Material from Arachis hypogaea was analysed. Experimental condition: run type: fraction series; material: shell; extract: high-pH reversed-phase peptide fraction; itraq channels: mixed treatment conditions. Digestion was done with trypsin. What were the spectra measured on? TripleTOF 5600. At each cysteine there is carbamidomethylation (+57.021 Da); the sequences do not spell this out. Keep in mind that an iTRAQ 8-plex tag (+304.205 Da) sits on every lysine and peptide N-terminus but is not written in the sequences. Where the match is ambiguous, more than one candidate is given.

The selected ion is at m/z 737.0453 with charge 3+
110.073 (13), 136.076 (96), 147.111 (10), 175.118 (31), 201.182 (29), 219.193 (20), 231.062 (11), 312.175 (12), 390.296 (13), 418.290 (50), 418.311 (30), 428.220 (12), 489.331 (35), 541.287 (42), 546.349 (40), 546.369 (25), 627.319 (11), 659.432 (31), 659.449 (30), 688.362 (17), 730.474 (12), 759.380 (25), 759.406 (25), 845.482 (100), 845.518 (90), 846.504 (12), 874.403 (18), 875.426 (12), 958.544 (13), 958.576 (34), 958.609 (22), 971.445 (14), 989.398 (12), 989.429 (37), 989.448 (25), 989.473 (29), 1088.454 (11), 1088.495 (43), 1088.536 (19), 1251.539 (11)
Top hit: LAGLADLYVN(deam)DAFGTAHR (0.99)
Modifications: deamidation on N10 | Error: -15.4 ppm | Explained intensity: 58% | Residues whose order the peaks leave open: G14-A16
Identified fragments: immonium H at 110.073, immonium Y at 136.076, y1 at 175.118, y2 at 312.175, a1 at 390.296, b1 at 418.290, b2 at 489.331, y5 at 541.287, b3 at 546.349, b4 at 659.432, y6 at 688.362, b5 at 730.474, y7 at 759.380, b6 at 845.518, y8 at 874.403, b7 at 958.576, y9-H2O at 971.445, y9 at 989.448, y10 at 1088.495, y11 at 1251.539